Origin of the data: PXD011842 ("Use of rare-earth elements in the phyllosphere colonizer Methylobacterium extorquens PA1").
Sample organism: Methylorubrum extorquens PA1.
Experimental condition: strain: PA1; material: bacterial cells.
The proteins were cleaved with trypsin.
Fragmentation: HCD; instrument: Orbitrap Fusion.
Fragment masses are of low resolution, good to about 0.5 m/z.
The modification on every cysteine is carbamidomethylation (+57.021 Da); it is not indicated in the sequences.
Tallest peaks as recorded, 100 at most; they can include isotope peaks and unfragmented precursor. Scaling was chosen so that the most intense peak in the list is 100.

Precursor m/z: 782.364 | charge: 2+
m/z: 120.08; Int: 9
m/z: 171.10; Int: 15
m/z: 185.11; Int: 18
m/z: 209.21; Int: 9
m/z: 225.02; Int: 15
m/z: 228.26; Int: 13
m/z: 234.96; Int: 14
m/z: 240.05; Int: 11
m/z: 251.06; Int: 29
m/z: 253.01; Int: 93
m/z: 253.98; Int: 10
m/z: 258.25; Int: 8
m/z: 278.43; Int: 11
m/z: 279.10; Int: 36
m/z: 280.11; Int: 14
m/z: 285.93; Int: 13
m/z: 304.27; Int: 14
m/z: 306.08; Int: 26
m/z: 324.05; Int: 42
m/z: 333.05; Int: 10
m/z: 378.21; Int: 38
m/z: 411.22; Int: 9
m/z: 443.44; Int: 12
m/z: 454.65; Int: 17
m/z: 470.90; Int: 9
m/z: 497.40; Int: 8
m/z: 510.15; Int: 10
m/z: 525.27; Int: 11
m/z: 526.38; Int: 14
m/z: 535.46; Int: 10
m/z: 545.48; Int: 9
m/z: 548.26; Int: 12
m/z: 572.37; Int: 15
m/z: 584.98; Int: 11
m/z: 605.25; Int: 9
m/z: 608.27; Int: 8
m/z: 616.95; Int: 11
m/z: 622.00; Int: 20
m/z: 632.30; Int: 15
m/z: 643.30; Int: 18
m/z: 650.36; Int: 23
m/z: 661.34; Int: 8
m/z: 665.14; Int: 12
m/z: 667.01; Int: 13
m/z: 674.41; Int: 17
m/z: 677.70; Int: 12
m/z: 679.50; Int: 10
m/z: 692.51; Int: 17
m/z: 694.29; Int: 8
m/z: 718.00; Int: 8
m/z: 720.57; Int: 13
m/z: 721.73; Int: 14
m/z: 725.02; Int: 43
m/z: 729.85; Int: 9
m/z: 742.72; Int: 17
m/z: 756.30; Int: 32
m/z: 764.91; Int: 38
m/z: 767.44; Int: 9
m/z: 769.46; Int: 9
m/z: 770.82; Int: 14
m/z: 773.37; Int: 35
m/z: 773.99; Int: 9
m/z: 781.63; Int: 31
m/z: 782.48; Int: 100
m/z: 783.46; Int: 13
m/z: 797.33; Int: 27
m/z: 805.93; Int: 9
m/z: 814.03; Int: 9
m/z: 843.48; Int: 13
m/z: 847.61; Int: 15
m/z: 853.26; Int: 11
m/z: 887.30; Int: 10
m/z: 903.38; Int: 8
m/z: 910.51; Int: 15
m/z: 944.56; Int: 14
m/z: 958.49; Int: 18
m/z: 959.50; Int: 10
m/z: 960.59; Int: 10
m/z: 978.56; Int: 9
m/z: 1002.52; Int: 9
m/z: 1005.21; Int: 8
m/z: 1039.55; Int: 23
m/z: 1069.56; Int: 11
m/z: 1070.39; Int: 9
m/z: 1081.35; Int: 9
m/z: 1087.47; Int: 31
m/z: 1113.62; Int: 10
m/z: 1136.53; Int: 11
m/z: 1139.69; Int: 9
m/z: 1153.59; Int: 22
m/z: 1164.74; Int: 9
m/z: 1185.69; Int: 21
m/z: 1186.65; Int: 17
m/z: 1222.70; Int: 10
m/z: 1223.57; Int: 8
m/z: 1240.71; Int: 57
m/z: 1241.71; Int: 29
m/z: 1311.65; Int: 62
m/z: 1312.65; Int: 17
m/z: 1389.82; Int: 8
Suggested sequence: DHASNELFQAFER
Confidence: 0.99
Close rivals: none
Modifications: none | Formula: C68H98N20O23 | Calculated mass: 1562.7114 Da | Bonds covered: 10 of 12
Identified fragments:
mz,ion
120.08,immonium F
253.01,b2
304.27,y2
306.08,b3-18
324.05,b3
411.22,b4
525.27,b5
632.30,y5-18
650.36,y5
725.02,y12(2+)
767.44,b7
773.37,precursor-18(2+)
797.33,y6
910.51,y7
1039.55,y8
1113.62,b10
1136.53,y9-17
1153.59,y9
1240.71,y10
1241.71,y10 isotope
1311.65,y11
1312.65,y11 isotope